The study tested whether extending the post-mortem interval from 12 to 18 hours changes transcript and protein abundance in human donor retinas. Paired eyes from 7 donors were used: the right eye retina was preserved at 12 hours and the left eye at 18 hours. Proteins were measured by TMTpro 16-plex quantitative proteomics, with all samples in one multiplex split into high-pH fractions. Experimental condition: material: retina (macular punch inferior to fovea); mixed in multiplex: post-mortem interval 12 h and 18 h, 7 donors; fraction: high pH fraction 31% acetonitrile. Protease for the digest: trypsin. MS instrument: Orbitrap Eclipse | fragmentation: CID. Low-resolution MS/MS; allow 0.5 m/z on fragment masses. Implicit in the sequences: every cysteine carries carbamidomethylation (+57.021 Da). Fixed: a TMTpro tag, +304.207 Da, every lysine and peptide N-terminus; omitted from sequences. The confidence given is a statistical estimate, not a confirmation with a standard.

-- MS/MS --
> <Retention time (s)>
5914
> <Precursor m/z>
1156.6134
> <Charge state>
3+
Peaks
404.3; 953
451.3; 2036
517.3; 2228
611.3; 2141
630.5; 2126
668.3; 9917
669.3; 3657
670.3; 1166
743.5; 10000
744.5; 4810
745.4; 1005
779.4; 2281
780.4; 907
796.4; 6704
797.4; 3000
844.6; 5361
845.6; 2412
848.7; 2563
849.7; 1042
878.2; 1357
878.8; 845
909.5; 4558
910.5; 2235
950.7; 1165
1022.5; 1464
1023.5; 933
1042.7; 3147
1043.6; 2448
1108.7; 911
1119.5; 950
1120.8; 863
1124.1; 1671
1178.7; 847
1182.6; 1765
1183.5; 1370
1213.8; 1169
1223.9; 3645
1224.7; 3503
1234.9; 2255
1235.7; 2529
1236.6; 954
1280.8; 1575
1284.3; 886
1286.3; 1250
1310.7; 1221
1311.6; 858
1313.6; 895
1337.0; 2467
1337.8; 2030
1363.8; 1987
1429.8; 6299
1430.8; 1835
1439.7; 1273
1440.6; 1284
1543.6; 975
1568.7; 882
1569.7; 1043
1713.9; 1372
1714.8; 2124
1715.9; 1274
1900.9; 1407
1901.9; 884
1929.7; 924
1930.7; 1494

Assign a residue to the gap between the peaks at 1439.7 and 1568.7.
Subtraction gives 129.0, which matches the residue mass of glutamate (E) (129.0).

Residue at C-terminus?
K = lysine.

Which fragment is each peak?
451.3 is y_1 +K; 611.3 is y_2 +C; 668.3 is y_3 +G; 796.4 is y_4 +Q; 909.5 is y_5 +I; 1022.5 is y_6 +I; 1182.6 is y_7 +C; 1310.7 is y_8 +Q; 1439.7 is y_9 +E; 1568.7 is y_10 +E; 878.2 is y_11 2+ +W; 1108.7 is y_15 2+; 1213.8 is y_17 2+ +PL; 404.3 is b_1 +V; 517.3 is b_2 +I; 630.5 is b_3 +L; 743.5 is b_4 +I; 844.6 is b_5 +T; 1042.7 is b_7 +PT; 1713.9 is b_13; 950.7 is b_14 2+ +W; 1223.9 is b_18 2+; 1337.0 is b_20 2+ +II; 779.4 is y_4-NH3; 669.3 is y_3 isotope; 744.5 is b_4 isotope; 780.4 is y_4-NH3 isotope; 797.4 is y_4 isotope; 845.6 is b_5 isotope; 910.5 is y_5 isotope; 1023.5 is y_6 isotope; 1043.6 is b_7 isotope; 1183.5 is y_7 isotope; 1311.6 is y_8 isotope; 1440.6 is y_9 isotope; 1569.7 is y_10 isotope

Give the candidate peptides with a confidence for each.
VILITPTPLCETAWEEQCIIQGCK
Match confidence: near certain
Other contenders: none